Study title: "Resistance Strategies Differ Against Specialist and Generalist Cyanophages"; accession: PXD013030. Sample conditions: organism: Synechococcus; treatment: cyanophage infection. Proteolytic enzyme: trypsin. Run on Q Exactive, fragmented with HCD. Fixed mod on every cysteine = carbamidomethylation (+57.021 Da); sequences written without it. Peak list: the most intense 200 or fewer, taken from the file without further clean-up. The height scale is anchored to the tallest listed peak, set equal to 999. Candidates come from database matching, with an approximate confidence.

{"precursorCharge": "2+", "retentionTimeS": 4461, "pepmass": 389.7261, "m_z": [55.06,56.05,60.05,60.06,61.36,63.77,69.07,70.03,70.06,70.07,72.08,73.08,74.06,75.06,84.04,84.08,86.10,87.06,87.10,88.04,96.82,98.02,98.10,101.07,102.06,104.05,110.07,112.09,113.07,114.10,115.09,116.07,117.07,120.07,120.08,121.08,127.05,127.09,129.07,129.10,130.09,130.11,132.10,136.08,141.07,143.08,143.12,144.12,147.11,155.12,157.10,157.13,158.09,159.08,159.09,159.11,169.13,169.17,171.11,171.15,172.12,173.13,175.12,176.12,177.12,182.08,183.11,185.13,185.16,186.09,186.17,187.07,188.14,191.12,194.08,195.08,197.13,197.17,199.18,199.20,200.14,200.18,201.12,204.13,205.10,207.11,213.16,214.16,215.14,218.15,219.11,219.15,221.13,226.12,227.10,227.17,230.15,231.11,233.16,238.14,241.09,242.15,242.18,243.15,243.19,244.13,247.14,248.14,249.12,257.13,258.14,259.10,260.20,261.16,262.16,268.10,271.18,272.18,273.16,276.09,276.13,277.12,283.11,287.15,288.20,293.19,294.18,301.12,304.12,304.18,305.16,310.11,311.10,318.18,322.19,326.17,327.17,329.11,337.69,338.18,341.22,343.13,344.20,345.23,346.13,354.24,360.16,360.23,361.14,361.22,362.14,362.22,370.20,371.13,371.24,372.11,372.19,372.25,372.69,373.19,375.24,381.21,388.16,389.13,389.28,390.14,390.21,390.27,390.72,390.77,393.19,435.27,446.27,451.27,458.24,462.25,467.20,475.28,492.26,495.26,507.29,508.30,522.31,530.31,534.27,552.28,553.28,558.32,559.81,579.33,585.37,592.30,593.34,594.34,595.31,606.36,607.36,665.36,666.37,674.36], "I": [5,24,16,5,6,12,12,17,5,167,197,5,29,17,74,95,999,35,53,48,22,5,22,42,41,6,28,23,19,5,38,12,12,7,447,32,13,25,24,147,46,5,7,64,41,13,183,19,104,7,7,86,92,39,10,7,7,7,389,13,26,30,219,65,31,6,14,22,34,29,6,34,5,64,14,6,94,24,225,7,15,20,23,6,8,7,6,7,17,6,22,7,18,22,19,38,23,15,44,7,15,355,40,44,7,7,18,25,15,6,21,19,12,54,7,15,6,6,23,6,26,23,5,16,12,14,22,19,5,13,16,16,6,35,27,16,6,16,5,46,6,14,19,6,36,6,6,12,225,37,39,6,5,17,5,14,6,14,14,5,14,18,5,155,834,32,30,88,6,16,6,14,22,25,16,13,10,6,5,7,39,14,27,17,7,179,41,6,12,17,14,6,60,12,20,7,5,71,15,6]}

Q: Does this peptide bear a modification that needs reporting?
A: No, nothing to report.

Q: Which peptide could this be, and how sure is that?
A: LLGNSFK (strong, 95%)

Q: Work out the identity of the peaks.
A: 60.05 (imm S) | 84.08 (imm K-NH3) | 86.10 (imm L/I) | 87.06 (imm N) | 87.10 (imm L/I 13C) | 120.08 (imm F) | 121.08 (imm F 13C) | 129.10 (y1-H2O) | 130.09 (y1-NH3) | 130.11 (y1-H2O 13C) | 147.11 (y1) | 199.18 (a2) | 200.18 (a2 13C) | 227.17 (b2) | 241.09 (internal GNS-H2O) | 259.10 (internal GNS) | 294.18 (y2) | 372.19 (internal LGNS) | 381.21 (y3) | 495.26 (y4) | 534.27 (y5-H2O) | 552.28 (y5) | 553.28 (y5 13C) | 665.36 (y6) | 666.37 (y6 13C)

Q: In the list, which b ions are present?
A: b2.